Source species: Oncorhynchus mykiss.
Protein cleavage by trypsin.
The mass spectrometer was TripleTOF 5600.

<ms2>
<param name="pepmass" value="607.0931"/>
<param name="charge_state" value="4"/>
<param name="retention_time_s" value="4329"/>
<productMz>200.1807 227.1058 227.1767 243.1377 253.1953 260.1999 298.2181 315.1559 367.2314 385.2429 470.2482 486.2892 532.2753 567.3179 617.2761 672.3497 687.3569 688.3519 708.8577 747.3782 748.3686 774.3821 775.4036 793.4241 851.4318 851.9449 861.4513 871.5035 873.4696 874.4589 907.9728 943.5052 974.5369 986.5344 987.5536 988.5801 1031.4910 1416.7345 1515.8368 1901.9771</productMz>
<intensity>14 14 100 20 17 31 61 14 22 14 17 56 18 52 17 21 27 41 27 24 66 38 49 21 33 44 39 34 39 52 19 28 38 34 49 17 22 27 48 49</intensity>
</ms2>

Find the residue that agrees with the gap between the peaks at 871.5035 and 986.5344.
Observed difference: 115.0309. Matching residue: aspartate (D). Residue mass: 115.0269.

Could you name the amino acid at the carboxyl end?
K (lysine).

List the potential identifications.
LLALLSLGEVGHHVDLSGQPELK
Chance of being right: 0.99

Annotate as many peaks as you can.
ion	m/z
y2	260.20
y4	486.29
y8	871.50
y9	986.53
y13	1416.73
y13²⁺	708.86
y16²⁺	851.43
y17²⁺	907.97
y18	1901.98
y19³⁺	672.35
b2	227.18
b3	298.22
internal ALLS	385.24

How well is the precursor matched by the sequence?
m/z calculated: 607.0917. Resulting error: +2.3 ppm.

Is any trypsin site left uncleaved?
Missed sites: 0.

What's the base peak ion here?
Peak at m/z 227.1767, assigned b2: the first 2 residues (LL), charge 1+.

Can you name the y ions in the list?
y2, y4, y8, y9, y13, y16, y17, y18 and y19.